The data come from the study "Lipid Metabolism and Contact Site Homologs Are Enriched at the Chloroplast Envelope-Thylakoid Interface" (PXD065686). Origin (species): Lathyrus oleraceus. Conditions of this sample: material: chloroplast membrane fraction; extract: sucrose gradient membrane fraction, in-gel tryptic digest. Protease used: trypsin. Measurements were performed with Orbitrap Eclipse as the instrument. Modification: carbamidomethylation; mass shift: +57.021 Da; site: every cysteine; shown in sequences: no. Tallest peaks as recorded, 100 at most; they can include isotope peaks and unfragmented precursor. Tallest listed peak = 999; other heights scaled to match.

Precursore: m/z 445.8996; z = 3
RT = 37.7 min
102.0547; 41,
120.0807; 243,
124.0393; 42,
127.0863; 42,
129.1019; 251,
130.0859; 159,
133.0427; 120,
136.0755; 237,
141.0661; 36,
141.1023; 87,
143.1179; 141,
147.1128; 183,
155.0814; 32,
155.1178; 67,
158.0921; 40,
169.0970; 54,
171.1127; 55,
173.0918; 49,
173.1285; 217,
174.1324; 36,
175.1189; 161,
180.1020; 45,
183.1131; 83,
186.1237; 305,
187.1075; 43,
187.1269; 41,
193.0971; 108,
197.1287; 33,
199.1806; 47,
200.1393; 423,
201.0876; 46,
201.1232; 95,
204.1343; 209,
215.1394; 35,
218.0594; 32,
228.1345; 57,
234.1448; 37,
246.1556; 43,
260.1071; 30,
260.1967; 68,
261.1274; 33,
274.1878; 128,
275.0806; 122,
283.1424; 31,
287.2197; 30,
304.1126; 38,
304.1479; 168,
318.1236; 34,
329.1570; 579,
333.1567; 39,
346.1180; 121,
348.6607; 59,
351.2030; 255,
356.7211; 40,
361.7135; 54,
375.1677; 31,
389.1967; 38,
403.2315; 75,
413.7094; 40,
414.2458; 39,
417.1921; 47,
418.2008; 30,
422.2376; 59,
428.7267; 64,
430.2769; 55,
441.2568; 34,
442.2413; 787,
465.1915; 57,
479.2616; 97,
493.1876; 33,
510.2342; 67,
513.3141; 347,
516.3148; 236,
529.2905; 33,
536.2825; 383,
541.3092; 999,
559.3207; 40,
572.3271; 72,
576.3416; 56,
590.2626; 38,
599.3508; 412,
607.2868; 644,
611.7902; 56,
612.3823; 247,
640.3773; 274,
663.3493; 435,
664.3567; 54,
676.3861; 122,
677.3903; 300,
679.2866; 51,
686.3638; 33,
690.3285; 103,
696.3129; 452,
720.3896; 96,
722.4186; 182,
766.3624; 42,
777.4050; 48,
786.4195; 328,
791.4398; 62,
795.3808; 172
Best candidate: RGDIVVCGGAFGK, 0.99
PTMs: only the fixed ones | Theoretical neutral mass: 1334.6765 Da | Precursor mass error: +0.3 ppm | Share of listed intensity explained: 48% | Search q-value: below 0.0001 | From protein: Translation initiation factor IF-2, chloroplastic (KIW84_010146, A0A9D4YJ53) | Protein's organism: Pisum sativum | Precursor neutral mass: 1334.677 Da | Stretches of unproven order: R1-D3
Explained peaks: 147.11: y(1); 204.13: y(2); 351.20: y(3); 422.24: y(4); 479.26: y(5); 536.28: y(6); 696.31: y(7); 348.66: y(7)^2; 795.38: y(8); 329.16: b(3); 442.24: b(4); 541.31: b(5); 640.38: b(6); 129.10: y(1)-H2O; 130.09: y(1)-NH3; 186.12: y(2)-H2O; 187.11: y(2)-NH3; 679.29: y(7)-NH3; 414.25: a(4); 513.31: a(5); 612.38: a(6); 275.08: CGG internal; 333.16: GGAF internal; 346.12: CGGA internal; 120.08: immonium F; 133.04: immonium C(cam); 187.13: y(2)-H2O M+1